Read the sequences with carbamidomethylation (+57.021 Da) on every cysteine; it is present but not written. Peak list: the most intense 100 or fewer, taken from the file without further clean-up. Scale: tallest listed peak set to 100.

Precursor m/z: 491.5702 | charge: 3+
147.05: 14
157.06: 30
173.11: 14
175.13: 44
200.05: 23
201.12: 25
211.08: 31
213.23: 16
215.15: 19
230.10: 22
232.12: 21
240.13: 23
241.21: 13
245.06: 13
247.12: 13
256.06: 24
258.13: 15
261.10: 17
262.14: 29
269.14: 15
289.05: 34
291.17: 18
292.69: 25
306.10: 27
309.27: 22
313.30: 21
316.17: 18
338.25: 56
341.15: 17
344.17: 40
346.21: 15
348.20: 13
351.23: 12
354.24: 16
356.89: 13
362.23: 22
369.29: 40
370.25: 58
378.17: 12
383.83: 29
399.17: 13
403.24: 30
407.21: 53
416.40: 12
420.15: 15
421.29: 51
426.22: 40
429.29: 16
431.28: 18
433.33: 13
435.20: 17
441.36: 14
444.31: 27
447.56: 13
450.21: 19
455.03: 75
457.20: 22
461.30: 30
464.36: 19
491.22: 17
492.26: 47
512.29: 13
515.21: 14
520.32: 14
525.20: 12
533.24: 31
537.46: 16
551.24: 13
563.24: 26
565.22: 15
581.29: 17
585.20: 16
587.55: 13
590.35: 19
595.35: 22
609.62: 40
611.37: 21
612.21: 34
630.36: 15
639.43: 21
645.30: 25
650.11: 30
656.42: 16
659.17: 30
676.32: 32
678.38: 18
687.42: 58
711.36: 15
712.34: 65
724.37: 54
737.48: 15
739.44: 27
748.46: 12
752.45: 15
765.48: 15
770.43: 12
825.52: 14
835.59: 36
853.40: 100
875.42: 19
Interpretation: VGVTSVCADNTGHR - 0.99
Modifications: only the fixed ones | Calculated mass: 1471.6838 Da | Precursor mass error: +3.4 ppm | Matched intensity: 13% | Cleavages seen: 7 of 13 | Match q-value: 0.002
Assignments:
m/z 175.13: y_1 +R
m/z 369.29: y_3 +GH
m/z 770.43: y_7
m/z 344.17: y_9^3+ +VC
m/z 609.62: y_11^2+ +TS
m/z 687.42: y_13^2+ +GV
m/z 256.06: b_3 +VGV
m/z 444.31: b_5 +TS
m/z 581.29: b_12^2+
m/z 650.11: b_13^2+ +H

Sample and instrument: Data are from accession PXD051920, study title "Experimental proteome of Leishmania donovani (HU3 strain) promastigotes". Organism(s): Leishmania donovani. Deep proteome profiling of Leishmania donovani HU3 promastigotes used for proteogenomic re-annotation of the genome, including new protein-coding genes, N-terminal extensions and post-translational modifications. A single cultured sample was digested by different procedures (S-Trap or in-gel, trypsin or chymotrypsin) and analysed by LC-MS/MS; there are no experimental groups. Experimental condition: strain: HU3; material: promastigote cells; time: mid-logarithmic growth phase; medium: RPMI with 10% fetal bovine serum and hemin. Enzyme: trypsin. Spectrometer: LTQ Orbitrap Velos. Fragment tolerance: 0.5 m/z.